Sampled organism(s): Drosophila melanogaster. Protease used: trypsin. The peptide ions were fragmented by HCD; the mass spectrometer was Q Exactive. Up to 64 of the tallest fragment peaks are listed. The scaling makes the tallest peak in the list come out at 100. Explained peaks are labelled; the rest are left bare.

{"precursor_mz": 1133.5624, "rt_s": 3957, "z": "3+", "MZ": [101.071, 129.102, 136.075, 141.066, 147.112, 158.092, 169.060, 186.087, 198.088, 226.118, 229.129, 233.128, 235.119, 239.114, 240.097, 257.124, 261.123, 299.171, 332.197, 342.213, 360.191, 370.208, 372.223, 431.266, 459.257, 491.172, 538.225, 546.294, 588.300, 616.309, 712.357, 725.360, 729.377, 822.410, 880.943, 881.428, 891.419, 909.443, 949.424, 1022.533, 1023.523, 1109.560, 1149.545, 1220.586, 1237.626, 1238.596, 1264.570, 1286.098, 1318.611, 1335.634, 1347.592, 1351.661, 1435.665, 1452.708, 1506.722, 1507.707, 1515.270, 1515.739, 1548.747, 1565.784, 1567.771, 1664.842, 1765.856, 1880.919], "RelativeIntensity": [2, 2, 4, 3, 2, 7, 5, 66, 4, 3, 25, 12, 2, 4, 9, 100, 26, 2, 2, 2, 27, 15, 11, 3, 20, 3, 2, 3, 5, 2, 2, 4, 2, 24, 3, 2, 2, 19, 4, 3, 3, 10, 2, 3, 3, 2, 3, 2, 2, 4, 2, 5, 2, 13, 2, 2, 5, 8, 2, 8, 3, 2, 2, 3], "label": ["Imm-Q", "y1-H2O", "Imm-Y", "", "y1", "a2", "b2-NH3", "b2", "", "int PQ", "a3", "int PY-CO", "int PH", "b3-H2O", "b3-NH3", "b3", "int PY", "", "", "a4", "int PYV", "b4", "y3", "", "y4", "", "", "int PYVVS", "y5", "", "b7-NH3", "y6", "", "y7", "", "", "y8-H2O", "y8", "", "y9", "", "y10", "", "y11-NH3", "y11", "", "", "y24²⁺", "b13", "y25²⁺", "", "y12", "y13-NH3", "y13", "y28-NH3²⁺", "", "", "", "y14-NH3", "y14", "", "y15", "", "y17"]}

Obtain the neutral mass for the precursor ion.
(m/z − 1.00728) × 3 = 3397.665 Da.

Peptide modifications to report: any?
The answer is no.

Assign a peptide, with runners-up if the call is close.
1. NAALPYVVSSNSDSIDTVITNQSISPHESPQK, almost certain

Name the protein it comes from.
Uncharacterized protein, isoform B (Ankrd11, Q8IQI3), residues 254 to 285 (other genes whose proteins hold it: 1).

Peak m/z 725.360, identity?
You are looking at y6 at m/z 725.360, which corresponds to the last 6 residues (HESPQK), charge 1+.

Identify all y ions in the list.
y1, y3, y4, y5, y6, y7, y8, y9, y10, y11, y12, y13, y14, y15, y17, y24 and y25.

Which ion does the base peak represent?
The signal at m/z 257.124 corresponds to b3, namely the first 3 residues (NAA), charge 1+.